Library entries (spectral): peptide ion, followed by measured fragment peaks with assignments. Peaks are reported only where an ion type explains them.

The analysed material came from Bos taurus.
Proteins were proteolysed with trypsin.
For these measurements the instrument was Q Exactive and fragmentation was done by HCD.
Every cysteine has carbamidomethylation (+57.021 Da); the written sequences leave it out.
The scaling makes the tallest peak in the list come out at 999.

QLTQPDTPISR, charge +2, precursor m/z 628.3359
175.12 101 y1
214.15 241 a2
224.14 70 b2-H2O
225.12 50 b2-NH3
242.15 196 b2
325.19 136 b3-H2O
326.17 69 b3-NH3
343.20 111 b3
393.21 50 y7(2+)
448.23 74 y8-H2O(2+)
453.24 67 b4-H2O
471.26 40 b4
472.29 138 y4
573.34 320 y5
619.33 519 parent-H2O(2+)
688.36 53 y6
785.41 999 y7
896.45 56 y8-NH3
913.47 129 y8
1014.52 384 y9
Probability: 99%

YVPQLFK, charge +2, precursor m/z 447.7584
147.11 191 y1
235.14 899 a2
263.14 145 b2
294.18 66 y2
308.18 47 y5-NH3(2+)
316.69 261 y5(2+)
407.26 152 y3
535.32 49 y4
632.38 999 y5
Probability: 98%

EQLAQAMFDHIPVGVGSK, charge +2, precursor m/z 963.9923
147.11 116 y1
214.12 127 internal-GVG
240.10 95 b2-H2O
258.11 164 b2
291.17 174 y3
313.19 78 internal-QLA
353.18 188 b3-H2O
371.19 91 b3
424.21 100 b4-H2O
447.25 204 y5
643.38 999 y7
679.34 78 y13(2+)
743.37 154 y14(2+)
778.89 76 y15(2+)
835.44 120 y16(2+)
954.99 313 parent-H2O(2+)
955.49 579 parent-NH3(2+)
1008.54 74 y10
1155.62 153 y11
1171.51 122 b10
1284.60 310 b11
1286.66 115 y12
1287.66 122 y12 iso1
1357.69 107 y13
1485.74 166 y14
Probability: 99%